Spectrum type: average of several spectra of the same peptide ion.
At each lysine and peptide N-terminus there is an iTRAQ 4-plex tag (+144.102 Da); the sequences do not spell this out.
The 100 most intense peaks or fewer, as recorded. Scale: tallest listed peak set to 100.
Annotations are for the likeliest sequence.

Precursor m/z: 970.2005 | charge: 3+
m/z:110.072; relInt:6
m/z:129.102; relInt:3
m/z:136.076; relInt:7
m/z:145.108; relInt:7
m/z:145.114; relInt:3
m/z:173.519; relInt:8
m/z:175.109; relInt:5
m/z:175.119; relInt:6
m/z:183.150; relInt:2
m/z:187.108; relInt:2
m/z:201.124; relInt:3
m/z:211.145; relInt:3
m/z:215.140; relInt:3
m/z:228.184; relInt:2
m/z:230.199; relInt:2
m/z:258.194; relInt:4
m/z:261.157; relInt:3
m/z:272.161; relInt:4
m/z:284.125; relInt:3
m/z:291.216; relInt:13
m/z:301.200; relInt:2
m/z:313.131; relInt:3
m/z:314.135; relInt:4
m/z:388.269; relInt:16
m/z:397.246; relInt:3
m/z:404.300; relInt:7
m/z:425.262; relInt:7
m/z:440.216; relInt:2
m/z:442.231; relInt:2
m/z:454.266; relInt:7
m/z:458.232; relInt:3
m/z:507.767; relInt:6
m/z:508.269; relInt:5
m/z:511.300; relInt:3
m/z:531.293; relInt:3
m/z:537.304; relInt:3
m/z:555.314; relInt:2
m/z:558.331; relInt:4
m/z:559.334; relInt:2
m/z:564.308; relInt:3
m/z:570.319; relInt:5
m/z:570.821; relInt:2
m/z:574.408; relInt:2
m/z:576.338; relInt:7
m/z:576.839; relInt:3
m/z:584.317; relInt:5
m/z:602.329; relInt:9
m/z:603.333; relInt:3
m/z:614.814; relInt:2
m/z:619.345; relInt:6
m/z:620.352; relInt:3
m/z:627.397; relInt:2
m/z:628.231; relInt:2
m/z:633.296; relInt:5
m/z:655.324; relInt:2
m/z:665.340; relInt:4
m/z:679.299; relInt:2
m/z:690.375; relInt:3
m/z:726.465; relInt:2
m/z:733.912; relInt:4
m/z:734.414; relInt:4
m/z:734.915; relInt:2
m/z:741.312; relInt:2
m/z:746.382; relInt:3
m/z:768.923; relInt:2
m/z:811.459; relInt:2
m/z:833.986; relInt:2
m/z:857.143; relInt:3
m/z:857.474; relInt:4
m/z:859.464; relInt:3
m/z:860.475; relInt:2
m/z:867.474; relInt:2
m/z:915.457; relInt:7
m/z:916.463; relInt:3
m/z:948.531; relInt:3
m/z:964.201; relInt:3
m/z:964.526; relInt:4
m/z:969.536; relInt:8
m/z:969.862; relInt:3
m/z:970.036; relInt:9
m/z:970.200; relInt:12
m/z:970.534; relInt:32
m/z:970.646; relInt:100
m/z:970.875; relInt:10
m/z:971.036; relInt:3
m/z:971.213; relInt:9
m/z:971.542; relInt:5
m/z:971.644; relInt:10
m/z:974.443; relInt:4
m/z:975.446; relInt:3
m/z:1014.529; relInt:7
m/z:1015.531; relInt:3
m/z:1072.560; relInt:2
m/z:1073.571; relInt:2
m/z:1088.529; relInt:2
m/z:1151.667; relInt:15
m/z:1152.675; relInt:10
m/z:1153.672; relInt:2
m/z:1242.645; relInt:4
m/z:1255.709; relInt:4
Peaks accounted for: 110.072 [imm H], 145.108 [cleaved tag], 175.119 [y1], 230.199 [a1], 258.194 [b1], 314.135 [int. PTD], 425.262 [y3], 531.293 [b4], 576.338 [y8++], 576.839 [y8++ iso1], 584.317 [b5-H2O], 602.329 [b5], 603.333 [b5 iso1], 833.986 [y13++], 915.457 [b8], 916.463 [b8 iso1], 964.201 [precursor-H2O+++], 964.526 [precursor-H2O+++ iso1], 970.200 [precursor+++], 970.534 [precursor+++ iso1], 970.875 [precursor+++ iso2], 971.213 [precursor+++ iso3], 1014.529 [b9], 1015.531 [b9 iso1], 1151.667 [y8], 1152.675 [y8 iso1], 1153.672 [y8 iso2], 1242.645 [b11]
First choice: LEGSAPTDVLDSLTTIPELKDHLR
ID confidence: almost certain
Mods: only the fixed ones | Monoisotopic mass: 2907.5797 Da | Bond coverage: 9 of 23 | Stretches of unproven order: E2-S4, P6-D8, L10-D11, S12-I16, P17-D21, H22-L23

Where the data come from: This sample is of Plasmodium falciparum origin. Fragmentation was done with HCD.